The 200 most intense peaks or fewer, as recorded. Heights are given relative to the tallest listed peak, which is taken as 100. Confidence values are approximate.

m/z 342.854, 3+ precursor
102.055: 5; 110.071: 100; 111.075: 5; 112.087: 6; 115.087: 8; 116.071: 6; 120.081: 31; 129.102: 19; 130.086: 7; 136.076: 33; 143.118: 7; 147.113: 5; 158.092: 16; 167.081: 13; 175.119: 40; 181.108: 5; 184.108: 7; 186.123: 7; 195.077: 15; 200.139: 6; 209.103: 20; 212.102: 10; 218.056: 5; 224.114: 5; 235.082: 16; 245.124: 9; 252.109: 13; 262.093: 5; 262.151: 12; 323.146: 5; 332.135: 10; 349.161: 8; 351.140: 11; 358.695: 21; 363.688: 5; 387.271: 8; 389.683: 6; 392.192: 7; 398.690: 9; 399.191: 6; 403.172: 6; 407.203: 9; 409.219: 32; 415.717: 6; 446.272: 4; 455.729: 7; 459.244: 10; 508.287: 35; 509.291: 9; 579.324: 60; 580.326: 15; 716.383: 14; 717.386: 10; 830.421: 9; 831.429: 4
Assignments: y1 = 175.119; y2 = 262.151; y3 = 409.219; y4 = 508.287; y5 = 579.324; y6 = 716.383; y6++ = 358.695; y7 = 830.421; y7++ = 415.717; y1-NH3 = 158.092; y2-NH3 = 245.124; y3-NH3 = 392.192; y7-NH3++ = 407.203; y8-NH3++ = 455.729; int. HA-CO = 181.108; int. PN-CO = 184.108; int. HA = 209.103; int. PN = 212.102; int. NH-CO = 224.114; int. NH = 252.109; int. NHA = 323.146; int. PNH = 349.161; imm. H = 110.071; imm. R-NH3 = 112.087; imm. F = 120.081; imm. H iso1 = 111.075; y4 iso1 = 509.291; y5 iso1 = 580.326; y6 iso1 = 717.386; y7 iso1 = 831.429
Match: VPNHAVFSR (0.99)
PTMs: none | Chemical formula: C46H71N15O12 | Theoretical neutral mass: 1025.5407 Da | Explained intensity: 69% | Bond coverage: 7 of 8 | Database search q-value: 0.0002

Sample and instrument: The biological material was derived from Rattus norvegicus. Experimental condition: method: nanoLC-MS/MS, data-dependent acquisition, label-free. Enzyme: trypsin.